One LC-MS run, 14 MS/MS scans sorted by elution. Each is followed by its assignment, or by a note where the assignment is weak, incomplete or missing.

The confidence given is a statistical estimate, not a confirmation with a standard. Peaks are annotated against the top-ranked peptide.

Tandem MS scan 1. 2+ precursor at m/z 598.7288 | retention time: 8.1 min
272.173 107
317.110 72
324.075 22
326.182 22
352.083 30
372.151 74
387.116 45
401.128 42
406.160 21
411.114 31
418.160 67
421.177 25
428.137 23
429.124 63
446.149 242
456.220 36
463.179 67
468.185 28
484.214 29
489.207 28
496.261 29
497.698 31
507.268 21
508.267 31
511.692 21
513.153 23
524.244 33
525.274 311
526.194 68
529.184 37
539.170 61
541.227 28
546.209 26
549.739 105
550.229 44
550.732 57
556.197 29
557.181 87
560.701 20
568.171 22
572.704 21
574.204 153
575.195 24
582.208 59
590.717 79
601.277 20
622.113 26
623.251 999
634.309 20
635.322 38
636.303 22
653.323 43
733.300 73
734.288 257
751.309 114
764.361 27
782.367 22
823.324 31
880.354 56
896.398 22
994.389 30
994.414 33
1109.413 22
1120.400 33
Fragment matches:
- y2, 272.17
- b3, 317.11
- NEQ internal, 372.15
- b4-H2O, 428.14
- b4-NH3, 429.12
- b4, 446.15
- y8^2, 497.70
- y5-H3PO4, 525.27
- y4, 526.19
- y9-H2O^2, 546.21
- precursor-H3PO4^2, 549.74
- b5-H2O, 556.20
- b5-NH3, 557.18
- b5, 574.20
- y5, 623.25
- y6-H3PO4, 653.32
- y6-H2O, 733.30
- y6-NH3, 734.29
- y6, 751.31
- y7-H3PO4, 782.37
- y7, 880.35
- y8-H3PO4, 896.40
- y8, 994.39
- y9, 1109.41
Proposed sequence: SDNEQPSS[Phospho]PR
Conf.: high
Other candidates: SDNEQPS[Phospho]SPR [very low]
Modifications: phosphorylation on S8
Neutral mass: 1195.443 Da

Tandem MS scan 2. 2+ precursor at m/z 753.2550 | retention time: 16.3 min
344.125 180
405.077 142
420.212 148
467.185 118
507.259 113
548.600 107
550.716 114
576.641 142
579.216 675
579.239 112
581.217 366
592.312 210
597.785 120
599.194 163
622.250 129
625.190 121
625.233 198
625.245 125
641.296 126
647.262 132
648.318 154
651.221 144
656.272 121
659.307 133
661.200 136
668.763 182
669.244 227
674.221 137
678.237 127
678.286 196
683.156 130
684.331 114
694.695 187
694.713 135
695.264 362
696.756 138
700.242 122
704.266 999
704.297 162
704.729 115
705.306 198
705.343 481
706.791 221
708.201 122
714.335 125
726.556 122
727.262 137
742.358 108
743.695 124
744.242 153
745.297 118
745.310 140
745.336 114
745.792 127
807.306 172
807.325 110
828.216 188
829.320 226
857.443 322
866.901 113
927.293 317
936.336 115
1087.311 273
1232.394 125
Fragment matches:
- y4, 579.22
- y10-H3PO4^2, 625.23
- y10^2, 674.22
- y5, 678.29
- precursor-H3PO4^2, 704.27
- precursor-H2O^2, 744.24
- y6, 807.33
- b7, 828.22
- b8-H3PO4, 829.32
- b8, 927.29
- b9, 1087.31
- y9, 1232.39
Proposed sequence: ASDS[Phospho]EEEVC[Carbamidomethyl]DER
Conf.: very high
Modifications: phosphorylation on S4 and carbamidomethylation on C9
Neutral mass: 1504.495 Da

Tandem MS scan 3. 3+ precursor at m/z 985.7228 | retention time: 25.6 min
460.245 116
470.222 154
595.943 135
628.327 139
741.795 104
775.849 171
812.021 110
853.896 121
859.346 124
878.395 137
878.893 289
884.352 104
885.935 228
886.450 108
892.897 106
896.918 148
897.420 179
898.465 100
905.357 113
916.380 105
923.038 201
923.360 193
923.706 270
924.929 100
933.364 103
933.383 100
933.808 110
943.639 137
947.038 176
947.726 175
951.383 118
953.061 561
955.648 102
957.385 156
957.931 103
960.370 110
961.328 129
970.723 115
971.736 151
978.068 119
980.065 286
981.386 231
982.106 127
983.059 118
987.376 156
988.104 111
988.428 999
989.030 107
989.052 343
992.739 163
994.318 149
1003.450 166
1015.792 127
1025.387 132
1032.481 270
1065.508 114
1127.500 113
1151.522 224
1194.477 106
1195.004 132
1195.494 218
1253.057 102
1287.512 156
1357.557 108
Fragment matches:
- y4, 460.25
- b5-H3PO4, 470.22
- y6, 628.33
- y14^2, 775.85
- y15^2, 859.35
- y16^2, 916.38
- y25^3, 923.04
- precursor-H3PO4^3, 953.06
- precursor-NH3^3, 980.07
- y22^2, 1194.48
Proposed sequence: TSPTT[Phospho]PEASATNS[Phospho]PC[Carbamidomethyl]TS[Phospho]KPATPAPSEK
Conf.: very low
Other candidates: TSPTT[Phospho]PEASATNS[Phospho]PC[Carbamidomethyl]TSKPAT[Phospho]PAPSEK [very low]; TS[Phospho]PTTPEASATNS[Phospho]PC[Carbamidomethyl]T[Phospho]SKPATPAPSEK [very low]; TSPTT[Phospho]PEASATNS[Phospho]PC[Carbamidomethyl]T[Phospho]SKPATPAPSEK [very low]
Neutral mass: 2954.147 Da

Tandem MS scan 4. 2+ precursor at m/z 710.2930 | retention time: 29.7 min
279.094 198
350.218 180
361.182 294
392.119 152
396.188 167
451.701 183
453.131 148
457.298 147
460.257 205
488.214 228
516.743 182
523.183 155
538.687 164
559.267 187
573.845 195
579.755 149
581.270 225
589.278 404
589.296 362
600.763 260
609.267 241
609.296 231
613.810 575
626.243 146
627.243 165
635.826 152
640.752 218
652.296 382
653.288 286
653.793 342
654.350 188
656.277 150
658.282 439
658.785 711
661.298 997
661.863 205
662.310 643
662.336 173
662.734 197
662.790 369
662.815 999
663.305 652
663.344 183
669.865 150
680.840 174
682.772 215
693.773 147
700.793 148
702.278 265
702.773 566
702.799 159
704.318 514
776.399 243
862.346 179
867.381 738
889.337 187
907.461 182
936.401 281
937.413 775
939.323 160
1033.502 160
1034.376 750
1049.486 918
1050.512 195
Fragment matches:
- y3, 361.18
- y10-H3PO4^2, 589.28
- y5, 589.30
- precursor-H3PO4^2, 661.30
- y6, 704.32
- b8-H3PO4, 862.35
- y7, 867.38
- y8-H3PO4, 936.40
- y8, 1034.38
- y9-H3PO4, 1049.49
Proposed sequence: SGQIS[Phospho]YDEVGER
Conf.: very high
Modifications: phosphorylation on S5
Neutral mass: 1418.571 Da

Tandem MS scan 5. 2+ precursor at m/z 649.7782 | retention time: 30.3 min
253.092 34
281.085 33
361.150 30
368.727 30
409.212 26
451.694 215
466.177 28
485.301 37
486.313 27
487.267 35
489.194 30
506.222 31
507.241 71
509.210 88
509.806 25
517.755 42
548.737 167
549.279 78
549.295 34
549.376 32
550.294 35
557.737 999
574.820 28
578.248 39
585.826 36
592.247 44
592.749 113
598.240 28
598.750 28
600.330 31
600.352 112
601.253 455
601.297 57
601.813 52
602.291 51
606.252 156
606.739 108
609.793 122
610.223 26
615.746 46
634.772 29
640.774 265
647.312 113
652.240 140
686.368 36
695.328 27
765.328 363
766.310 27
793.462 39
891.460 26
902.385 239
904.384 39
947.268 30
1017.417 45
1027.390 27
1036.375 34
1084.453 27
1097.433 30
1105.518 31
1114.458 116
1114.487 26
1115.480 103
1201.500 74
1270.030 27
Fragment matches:
- DH internal, 253.09
- y3, 409.21
- y6^2, 451.69
- b8^2, 489.19
- y7^2, 509.21
- y8-H2O^2, 548.74
- y8^2, 557.74
- y9-H2O^2, 592.25
- y9-NH3^2, 592.75
- y9^2, 601.25
- precursor-H2O^2, 640.77
- b6, 647.31
- y4, 652.24
- y5, 765.33
- y6, 902.39
- y7, 1017.42
- y8-NH3, 1097.43
- y8, 1114.46
- y9, 1201.50
Proposed sequence: PSPDHLY[Phospho]SFR
Conf.: very high
Modifications: phosphorylation on Y7
Neutral mass: 1297.542 Da

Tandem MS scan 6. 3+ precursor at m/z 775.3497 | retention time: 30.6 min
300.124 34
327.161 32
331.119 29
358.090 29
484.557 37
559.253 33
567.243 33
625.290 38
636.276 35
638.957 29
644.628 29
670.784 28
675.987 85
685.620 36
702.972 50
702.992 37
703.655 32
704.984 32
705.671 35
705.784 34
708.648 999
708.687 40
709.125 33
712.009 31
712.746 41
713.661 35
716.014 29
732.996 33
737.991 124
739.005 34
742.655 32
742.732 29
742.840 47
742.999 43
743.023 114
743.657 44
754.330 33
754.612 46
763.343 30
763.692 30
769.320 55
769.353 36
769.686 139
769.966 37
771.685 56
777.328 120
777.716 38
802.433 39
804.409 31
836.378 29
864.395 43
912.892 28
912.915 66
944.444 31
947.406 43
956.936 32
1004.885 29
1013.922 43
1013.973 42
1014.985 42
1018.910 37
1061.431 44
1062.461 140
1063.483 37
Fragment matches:
- y21^3, 708.65
- y14^2, 742.84
- precursor-H2O^3, 769.35
- precursor-NH3^3, 769.69
- y8, 804.41
- y17^2, 864.40
- y18^2, 912.92
- y19-H2O^2, 947.41
- y20^2, 1013.92
- b21^2, 1018.91
- y21^2, 1062.46
Proposed sequence: LSPDSPAGDRNSVGS[Phospho]EGSVGSIR
Conf.: very low
Other candidates: LSPDSPAGDRNS[Phospho]VGSEGSVGSIR [very low]; LSPDSPAGDRNSVGSEGS[Phospho]VGSIR [very low]
Neutral mass: 2323.027 Da

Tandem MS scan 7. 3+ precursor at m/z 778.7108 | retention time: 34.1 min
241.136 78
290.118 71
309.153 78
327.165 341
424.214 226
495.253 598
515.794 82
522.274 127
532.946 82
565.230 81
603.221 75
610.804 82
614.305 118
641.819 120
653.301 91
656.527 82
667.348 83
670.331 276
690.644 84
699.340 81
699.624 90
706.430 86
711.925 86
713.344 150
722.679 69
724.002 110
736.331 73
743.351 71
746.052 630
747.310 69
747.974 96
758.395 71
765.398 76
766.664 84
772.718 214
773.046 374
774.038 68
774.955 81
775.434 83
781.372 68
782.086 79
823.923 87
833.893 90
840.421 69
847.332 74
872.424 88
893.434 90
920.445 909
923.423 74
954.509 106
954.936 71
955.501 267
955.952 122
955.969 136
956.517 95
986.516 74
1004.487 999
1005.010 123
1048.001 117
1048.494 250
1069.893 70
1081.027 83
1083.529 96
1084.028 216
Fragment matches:
- b4-H2O, 309.15
- b4, 327.17
- b5, 424.21
- b6, 495.25
- y4, 522.27
- b14-H3PO4^2, 641.82
- y11^2, 653.30
- precursor-H3PO4^3, 746.05
- y6, 758.40
- precursor-H2O^3, 772.72
- precursor-NH3^3, 773.05
- y7-NH3, 840.42
- y16^2, 920.45
- y8, 954.51
- y18-H3PO4^2, 955.50
- y17^2, 955.97
- y18^2, 1004.49
- y19^2, 1048.00
- y19^2 isotope, 1048.49
- y20^2, 1083.53
- y20^2 isotope, 1084.03
Proposed sequence: PAASPAPPPSRPSS[Phospho]PVHVAFER
Conf.: moderate
Other candidates: PAASPAPPPSRPS[Phospho]SPVHVAFER [very low]; PAASPAPPPS[Phospho]RPSSPVHVAFER [very low]
Neutral mass: 2333.111 Da

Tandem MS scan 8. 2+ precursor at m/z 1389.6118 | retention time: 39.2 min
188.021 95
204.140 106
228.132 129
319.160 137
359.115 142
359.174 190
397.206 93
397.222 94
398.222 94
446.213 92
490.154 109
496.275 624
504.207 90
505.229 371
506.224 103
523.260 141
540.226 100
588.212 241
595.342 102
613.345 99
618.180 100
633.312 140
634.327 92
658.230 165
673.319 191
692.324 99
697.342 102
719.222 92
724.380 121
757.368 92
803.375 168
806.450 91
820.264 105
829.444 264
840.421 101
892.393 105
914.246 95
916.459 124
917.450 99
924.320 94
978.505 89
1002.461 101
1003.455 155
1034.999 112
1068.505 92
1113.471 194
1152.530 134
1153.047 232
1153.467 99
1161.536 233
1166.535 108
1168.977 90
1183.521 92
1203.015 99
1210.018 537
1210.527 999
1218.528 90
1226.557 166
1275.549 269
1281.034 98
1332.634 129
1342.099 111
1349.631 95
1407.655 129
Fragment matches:
- b2, 228.13
- y3, 319.16
- b3, 359.17
- y5, 505.23
- y6, 633.31
- PPSYLD internal, 673.32
- b7, 803.38
- y8, 829.44
- b8, 916.46
- y23^2, 1210.02
- y23^2 isotope, 1210.53
- y24-H3PO4^2, 1226.56
- y24^2, 1275.55
Proposed sequence: VQMPPSYLDTESTSGT[Phospho]SSPVKGEN[Deamidated]GK with an M+1 precursor
Conf.: low
Neutral mass: 2777.209 Da (M+1 peak)

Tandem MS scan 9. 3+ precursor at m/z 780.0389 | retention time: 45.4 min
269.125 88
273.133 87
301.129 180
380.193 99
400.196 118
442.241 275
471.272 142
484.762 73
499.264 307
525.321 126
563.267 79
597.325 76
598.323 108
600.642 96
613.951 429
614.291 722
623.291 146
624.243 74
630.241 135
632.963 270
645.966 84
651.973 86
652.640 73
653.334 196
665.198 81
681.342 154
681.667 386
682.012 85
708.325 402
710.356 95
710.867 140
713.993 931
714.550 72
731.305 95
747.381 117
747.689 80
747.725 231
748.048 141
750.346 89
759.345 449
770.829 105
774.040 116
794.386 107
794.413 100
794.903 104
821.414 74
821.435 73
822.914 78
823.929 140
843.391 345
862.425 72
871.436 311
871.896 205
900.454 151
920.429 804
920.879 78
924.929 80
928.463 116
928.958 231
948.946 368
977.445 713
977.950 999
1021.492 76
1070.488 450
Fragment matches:
- GGPG internal, 269.13
- WGG internal, 301.13
- VWGG internal, 400.20
- b4, 442.24
- a5, 471.27
- y8-H3PO4^2, 484.76
- b5, 499.26
- y4, 525.32
- b7, 653.33
- y13-H3PO4^2, 710.36
- y20^3, 713.99
- precursor-H3PO4^3, 747.38
- y13-H2O^2, 750.35
- y13^2, 759.35
- precursor-H2O^3, 774.04
- y15-H3PO4^2, 794.41
- b9, 821.44
- y16-H3PO4^2, 822.91
- y15^2, 843.39
- y17-H3PO4^2, 871.44
- y16^2, 871.90
- b10-H2O, 900.45
- y17^2, 920.43
- y19-H3PO4^2, 928.46
- y19-H3PO4^2 isotope, 928.96
- y18^2, 948.95
- y19^2, 977.45
- y19^2 isotope, 977.95
- y20-H3PO4^2, 1021.49
- y20^2, 1070.49
Proposed sequence: VVWGGPGPAPPDAALC[Carbamidomethyl]TS[Phospho]PRPR
Conf.: high
Modifications: carbamidomethylation on C16 and phosphorylation on S18
Neutral mass: 2337.095 Da

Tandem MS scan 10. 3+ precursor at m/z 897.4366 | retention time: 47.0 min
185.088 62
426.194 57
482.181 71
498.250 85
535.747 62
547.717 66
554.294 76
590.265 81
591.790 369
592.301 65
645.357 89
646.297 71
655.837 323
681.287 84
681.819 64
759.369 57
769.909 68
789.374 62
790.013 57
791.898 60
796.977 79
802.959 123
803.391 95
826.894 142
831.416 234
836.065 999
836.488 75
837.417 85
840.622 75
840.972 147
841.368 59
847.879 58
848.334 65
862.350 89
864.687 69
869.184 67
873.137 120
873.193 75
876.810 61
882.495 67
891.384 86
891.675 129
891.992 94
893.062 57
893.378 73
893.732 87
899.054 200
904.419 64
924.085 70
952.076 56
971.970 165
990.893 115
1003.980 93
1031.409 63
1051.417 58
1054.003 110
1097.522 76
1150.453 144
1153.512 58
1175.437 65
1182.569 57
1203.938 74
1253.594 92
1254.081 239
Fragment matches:
- b5, 498.25
- y12^2, 591.79
- y13^2, 655.84
- y15^2, 769.91
- b15^2, 803.39
- y24^3, 836.07
- y19^2, 1003.98
- y12, 1182.57
- y24^2, 1253.59
Proposed sequence: ALPSESVS[Phospho]SLTDLKPPTGSNQASPAR
Conf.: very low
Other candidates: ALPSESVSS[Phospho]LTDLKPPTGSNQASPAR [very low]; ALPSESVSSLT[Phospho]DLKPPTGSNQASPAR [very low]
Neutral mass: 2689.288 Da

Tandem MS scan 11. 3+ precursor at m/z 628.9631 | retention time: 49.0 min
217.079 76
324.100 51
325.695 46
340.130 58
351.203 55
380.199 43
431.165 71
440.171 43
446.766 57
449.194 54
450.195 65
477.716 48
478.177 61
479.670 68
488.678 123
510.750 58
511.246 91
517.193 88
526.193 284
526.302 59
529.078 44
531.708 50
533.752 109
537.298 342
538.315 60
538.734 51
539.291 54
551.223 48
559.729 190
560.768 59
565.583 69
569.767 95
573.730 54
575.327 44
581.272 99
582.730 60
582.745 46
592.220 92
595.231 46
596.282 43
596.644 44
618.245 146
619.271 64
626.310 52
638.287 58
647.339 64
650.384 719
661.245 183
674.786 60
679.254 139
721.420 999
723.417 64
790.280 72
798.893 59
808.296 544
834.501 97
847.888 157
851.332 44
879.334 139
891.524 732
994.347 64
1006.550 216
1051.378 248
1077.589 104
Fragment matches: nothing assigned
Proposed sequence: no reliable match
Neutral mass: 1883.867 Da

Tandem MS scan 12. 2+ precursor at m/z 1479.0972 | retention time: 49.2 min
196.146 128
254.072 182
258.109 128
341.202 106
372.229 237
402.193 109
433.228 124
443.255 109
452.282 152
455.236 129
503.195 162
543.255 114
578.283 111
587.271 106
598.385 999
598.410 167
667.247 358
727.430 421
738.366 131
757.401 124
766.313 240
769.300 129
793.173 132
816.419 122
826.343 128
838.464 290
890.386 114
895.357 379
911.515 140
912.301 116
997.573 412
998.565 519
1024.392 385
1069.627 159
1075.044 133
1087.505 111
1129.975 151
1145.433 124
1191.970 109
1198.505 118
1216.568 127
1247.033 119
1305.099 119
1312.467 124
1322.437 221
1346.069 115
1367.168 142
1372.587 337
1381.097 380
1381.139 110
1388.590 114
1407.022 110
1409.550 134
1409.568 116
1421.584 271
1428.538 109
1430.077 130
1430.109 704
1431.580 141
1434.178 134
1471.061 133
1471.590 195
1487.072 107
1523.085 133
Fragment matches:
- y5, 598.39
- b5, 667.25
- y6, 727.43
- b6, 766.31
- y7-NH3, 838.46
- b7, 895.36
- y9, 997.57
- b8, 1024.39
- y24-H3PO4^2, 1372.59
- y24^2, 1421.58
- precursor-H3PO4^2, 1430.11
Proposed sequence: DIRS[Phospho]DVEESDS[Phospho]S[Phospho]EEAAAAQEPLQLK
Conf.: very low
Other candidates: DIRS[Phospho]DVEES[Phospho]DS[Phospho]SEEAAAAQEPLQLK [very low]; DIRS[Phospho]DVEES[Phospho]DSS[Phospho]EEAAAAQEPLQLK [very low]
Neutral mass: 2956.180 Da

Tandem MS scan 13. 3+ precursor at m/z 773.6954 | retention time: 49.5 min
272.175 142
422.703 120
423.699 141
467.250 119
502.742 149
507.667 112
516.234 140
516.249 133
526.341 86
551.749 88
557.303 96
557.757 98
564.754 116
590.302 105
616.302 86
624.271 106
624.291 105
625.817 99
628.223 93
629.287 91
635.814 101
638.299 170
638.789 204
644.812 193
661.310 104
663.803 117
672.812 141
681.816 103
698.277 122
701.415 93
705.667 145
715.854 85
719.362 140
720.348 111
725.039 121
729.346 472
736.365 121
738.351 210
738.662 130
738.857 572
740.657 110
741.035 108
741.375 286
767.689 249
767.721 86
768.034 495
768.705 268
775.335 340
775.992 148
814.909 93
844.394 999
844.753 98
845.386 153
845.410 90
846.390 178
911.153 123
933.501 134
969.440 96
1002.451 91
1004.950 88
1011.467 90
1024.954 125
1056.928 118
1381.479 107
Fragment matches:
- y2, 272.18
- y7^2, 422.70
- b8-H3PO4^2, 467.25
- b8^2, 516.23
- b9^2, 564.75
- b10-H2O^2, 629.29
- y11-H2O^2, 635.81
- b10^2, 638.30
- y11^2, 644.81
- b11-H2O^2, 672.81
- b11^2, 681.82
- y6-H2O, 729.35
- b12^2, 738.35
- precursor-H3PO4^3, 741.04
- precursor-H2O^3, 767.69
- precursor-NH3^3, 768.03
- y7, 844.39
- b8-H3PO4, 933.50
Proposed sequence: ELTNRHS[Phospho]LPFSLPSQMEPR
Conf.: low
Other candidates: ELT[Phospho]NRHSLPFSLPSQMEPR [very low]
Neutral mass: 2318.064 Da

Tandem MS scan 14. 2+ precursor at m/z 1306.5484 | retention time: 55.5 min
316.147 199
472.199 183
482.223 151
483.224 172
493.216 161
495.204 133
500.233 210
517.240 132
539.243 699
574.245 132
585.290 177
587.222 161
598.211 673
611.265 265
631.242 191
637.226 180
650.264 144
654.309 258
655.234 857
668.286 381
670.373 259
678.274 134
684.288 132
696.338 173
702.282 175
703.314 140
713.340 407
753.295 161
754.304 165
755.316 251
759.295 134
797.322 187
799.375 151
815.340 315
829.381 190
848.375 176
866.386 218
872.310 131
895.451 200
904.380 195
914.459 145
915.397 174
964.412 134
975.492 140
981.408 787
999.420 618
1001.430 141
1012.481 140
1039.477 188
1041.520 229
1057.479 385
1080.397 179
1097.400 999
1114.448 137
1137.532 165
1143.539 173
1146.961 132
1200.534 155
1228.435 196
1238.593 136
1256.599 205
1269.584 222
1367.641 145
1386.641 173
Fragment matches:
- a3, 316.15
- PSTGE internal, 472.20
- y5-H3PO4, 500.23
- PSTGEL internal, 585.29
- y5, 598.21
- b6-H2O, 611.27
- y6-H2O, 637.23
- y6, 655.23
- b7-H2O, 668.29
- b8-H2O, 797.32
- b8, 815.34
- y10-H3PO4, 999.42
- y10, 1097.40
- y11, 1228.44
- b12-H2O, 1238.59
- b12, 1256.60
- b13-NH3, 1367.64
Proposed sequence: EVDPSTGELQSLQMPESEGPSS[Phospho]LD
Conf.: moderate
Other candidates: EVDPSTGELQSLQMPESEGPS[Phospho]SLD [very low]
Neutral mass: 2611.082 Da

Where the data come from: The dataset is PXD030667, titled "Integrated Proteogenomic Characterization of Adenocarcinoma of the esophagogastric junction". Sample species: Homo sapiens. Proteins were cut into peptides with trypsin. Mass spectrometer used: autoflex.